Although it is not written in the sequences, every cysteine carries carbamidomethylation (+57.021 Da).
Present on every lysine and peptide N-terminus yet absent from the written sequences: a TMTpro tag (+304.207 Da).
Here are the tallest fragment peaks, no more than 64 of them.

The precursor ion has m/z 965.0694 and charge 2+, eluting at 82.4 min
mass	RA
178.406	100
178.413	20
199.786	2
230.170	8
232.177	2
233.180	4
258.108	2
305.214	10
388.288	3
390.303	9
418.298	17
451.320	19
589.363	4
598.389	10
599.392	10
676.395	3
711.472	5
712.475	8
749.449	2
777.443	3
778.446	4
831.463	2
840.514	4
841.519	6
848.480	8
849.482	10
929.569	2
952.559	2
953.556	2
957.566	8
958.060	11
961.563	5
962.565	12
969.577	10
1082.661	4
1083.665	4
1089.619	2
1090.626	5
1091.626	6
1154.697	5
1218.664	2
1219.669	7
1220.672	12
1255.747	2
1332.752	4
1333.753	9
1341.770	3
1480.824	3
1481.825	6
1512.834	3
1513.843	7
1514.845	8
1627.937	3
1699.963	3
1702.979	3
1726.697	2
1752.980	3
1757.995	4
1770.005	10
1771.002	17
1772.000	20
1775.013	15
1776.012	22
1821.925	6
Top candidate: IGNSTAIQELFK - 99%
Chemical formula: C75[13C]14H147N17[15N]4O25
Calculated monoisotopic mass: 1928.1228 Da
Precursor error: +0.7 ppm
Share of listed intensity explained: 19%
Backbone bonds with an ion: 10 of 11
Precursor neutral mass: 1928.124 Da
Cleavage: one end was not made by the enzyme
Ion assignments: cleaved tag 305.214, a1 390.303, b1 418.298, y1 451.320, b3 589.363, y2 598.389, b4 676.395, y3 711.472, a5 749.449, b5 777.443, y4 840.514, b6 848.480, b7 961.563, b8 1089.619, b9 1218.664

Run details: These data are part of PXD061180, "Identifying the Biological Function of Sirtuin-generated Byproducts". The sample was prepared from Homo sapiens. Recorded for this sample: strain: HCT116; material: cell lysate; extract: soluble fraction after 48-58 °C heat gradient; multiplexed treatments: water control, O-acetyl-ADP-ribose, ADP-ribose, nicotinamide, NAD, AMP (1 mM each). Digestion was done with trypsin. Setup: Orbitrap Fusion Lumos, HCD.